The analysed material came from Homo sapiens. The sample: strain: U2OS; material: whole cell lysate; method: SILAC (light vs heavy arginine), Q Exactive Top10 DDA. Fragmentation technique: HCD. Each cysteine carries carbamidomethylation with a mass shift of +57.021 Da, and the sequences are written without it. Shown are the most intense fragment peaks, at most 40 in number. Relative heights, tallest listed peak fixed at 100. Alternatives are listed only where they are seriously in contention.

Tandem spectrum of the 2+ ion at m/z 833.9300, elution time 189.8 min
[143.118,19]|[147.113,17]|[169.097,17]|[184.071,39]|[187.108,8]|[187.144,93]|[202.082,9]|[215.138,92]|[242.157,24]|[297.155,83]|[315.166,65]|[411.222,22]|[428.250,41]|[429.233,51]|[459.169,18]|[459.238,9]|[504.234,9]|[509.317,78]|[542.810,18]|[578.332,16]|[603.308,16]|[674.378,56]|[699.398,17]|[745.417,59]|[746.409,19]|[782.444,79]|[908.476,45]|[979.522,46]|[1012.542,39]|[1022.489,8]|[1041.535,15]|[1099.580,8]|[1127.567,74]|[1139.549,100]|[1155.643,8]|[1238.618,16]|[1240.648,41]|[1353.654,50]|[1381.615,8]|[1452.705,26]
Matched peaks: y1 = 147.11; int. GSG-H2O = 184.07; a2 = 187.14; int. GSG = 202.08; b2 = 215.14; b4-H2O = 411.22; b4 = 429.23; y7 = 674.38; y8 = 745.42; y9 = 908.48; y10 = 979.52; y11 = 1139.55; y12 = 1238.62; y13 = 1353.65; y14 = 1452.71
Peptide: TLVDVCAYAGSGNVLK
Reliability: almost certain
Runners-up: none in contention
PTMs: only the fixed ones; Molecular formula: C72H119N19O24S; Calculated monoisotopic mass: 1665.8396 Da; Mass error: +3.5 ppm; Measured neutral mass: 1665.845 Da